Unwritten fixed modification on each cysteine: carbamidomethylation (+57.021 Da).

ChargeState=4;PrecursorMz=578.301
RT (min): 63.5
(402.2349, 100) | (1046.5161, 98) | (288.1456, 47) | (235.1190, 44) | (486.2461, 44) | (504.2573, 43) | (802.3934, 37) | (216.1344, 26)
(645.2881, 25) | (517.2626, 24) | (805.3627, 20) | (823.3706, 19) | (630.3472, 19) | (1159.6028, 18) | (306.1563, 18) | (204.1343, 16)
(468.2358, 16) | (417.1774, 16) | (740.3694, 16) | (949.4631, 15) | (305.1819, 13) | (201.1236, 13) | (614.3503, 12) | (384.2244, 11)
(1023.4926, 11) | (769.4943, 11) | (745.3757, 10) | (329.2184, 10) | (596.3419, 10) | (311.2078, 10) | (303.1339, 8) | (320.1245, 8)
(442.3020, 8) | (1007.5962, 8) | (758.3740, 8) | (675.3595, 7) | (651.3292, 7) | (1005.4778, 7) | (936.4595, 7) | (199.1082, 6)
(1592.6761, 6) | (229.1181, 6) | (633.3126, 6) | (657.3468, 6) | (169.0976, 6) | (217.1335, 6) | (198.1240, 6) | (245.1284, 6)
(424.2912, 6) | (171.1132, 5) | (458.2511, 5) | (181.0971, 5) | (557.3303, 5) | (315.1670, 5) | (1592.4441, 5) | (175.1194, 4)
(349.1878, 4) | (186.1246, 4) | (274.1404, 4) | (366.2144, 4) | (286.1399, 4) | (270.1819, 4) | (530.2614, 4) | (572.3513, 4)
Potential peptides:
  HPAPTFGDLSKLPFGDLDPTGK | confident
Formula: C106H160N26O32
Theoretical neutral mass: 2309.1692 Da
Matched intensity: 84%
Fragment assignments:
204.1343 y2
305.1819 y3
402.2349 y4
517.2626 y5
630.3472 y6
745.3757 y7
802.3934 y8
949.4631 y9
1046.5161 y10
1159.6028 y11
235.1190 b2
306.1563 b3
504.2573 b5
651.3292 b6
823.3706 b8
936.4595 b9
1023.4926 b10
186.1246 y2-H2O
384.2244 y4-H2O
288.1456 b3-H2O
486.2461 b5-H2O
633.3126 b6-H2O
805.3627 b8-H2O
1005.4778 b10-H2O
169.0976 internal-PA
171.1132 internal-PT-CO
181.0971 internal-PT-H2O
198.1240 internal-SK-H2O
199.1082 internal-PT
201.1236 internal-LS
216.1344 internal-SK
217.1335 internal-PF-CO
229.1181 internal-DL
245.1284 internal-PF
286.1399 internal-GDL
311.2078 internal-LSK-H2O
320.1245 internal-FGD
329.2184 internal-LSK
417.1774 internal-PFGD
442.3020 internal-LSKL
530.2614 internal-PFGDL
645.2881 internal-PFGDLD

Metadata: Organism: Schistosoma mansoni. Experimental condition: material: esophageal fragment; time: adult, 45 days after mouse infection. The proteins had been digested by trypsin.